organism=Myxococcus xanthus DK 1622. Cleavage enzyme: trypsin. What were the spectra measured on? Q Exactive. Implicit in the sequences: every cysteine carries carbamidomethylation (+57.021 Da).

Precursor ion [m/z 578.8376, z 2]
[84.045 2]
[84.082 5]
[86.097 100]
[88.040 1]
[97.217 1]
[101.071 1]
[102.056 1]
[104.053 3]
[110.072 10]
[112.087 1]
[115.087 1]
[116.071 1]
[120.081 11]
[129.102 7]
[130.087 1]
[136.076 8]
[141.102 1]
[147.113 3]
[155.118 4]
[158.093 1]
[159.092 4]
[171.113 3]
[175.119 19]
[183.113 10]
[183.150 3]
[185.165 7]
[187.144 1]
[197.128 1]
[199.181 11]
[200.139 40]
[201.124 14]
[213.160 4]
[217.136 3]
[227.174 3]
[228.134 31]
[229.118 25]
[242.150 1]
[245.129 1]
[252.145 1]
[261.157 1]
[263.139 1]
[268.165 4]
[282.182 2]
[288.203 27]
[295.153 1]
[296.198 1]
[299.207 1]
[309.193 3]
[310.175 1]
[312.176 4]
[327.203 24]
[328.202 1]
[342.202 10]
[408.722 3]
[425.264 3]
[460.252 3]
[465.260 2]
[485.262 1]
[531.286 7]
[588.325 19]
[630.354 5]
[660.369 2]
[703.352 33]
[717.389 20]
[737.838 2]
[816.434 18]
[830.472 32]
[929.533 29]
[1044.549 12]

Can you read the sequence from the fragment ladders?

The 2+ precursor at m/z 578.8376 corresponds to a neutral mass of 1155.661 Da.

y series | from C-terminus | start H2O + H+ (19.018):
y1 175.119: +156.101 = R
y2 288.203: +113.084 = L/I
y4 460.252: +172.049 = possibly D + G (order not shown)
y5 531.286: +71.034 = A
y6 630.354: +99.068 = V
y7 717.389: +87.035 = S
y8 830.472: +113.083 = L/I
y9 929.533: +99.061 = V
Spacing between the final y ion and MH+: 227.13 = possibly A + R, or L/I + N, or Q + V (order not shown)

b-ion ladder, read starting at the N-terminus, from a single proton (1.007):
b2 228.134: +227.127 = possibly A + R, or L/I + N, or Q + V (order not shown)
b3 327.203: +99.069 = V

So far the sequence reads (227.127 Da)VLSVA(172.049 Da)LR, with masses in place of the unread parts. Any L could be I.

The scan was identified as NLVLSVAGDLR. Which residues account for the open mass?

227.127: NL, 227.127 by calculation
172.049: GD, 172.048 by calculation
The peptide's calculated mass is 1155.661 Da.

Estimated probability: 99%
Peak annotations: 175.119 [y1] | 288.203 [y2] | 460.252 [y4] | 531.286 [y5] | 630.354 [y6] | 717.389 [y7] | 830.472 [y8] | 929.533 [y9] | 228.134 [b2] | 327.203 [b3] | 158.093 [y1-NH3] | 309.193 [b3-H2O] | 310.175 [b3-NH3] | 200.139 [a2] | 299.207 [a3] | 171.113 [internal-VA] | 183.113 [internal-LS-H2O] | 185.165 [internal-LV-CO] | 201.124 [internal-LS] | 213.160 [internal-LV] | 86.097 [imm. L/I] | 88.040 [imm. D] | 112.087 [imm. R-NH3]
Likely interfering peptide: IDLIDYLHR (2+), giving 229.118 [b2] | 312.176 [y2] | 342.202 [b3] | 425.264 [y3] | 588.325 [y4] | 703.352 [y5] | 816.434 [y6] | 1044.549 [y8]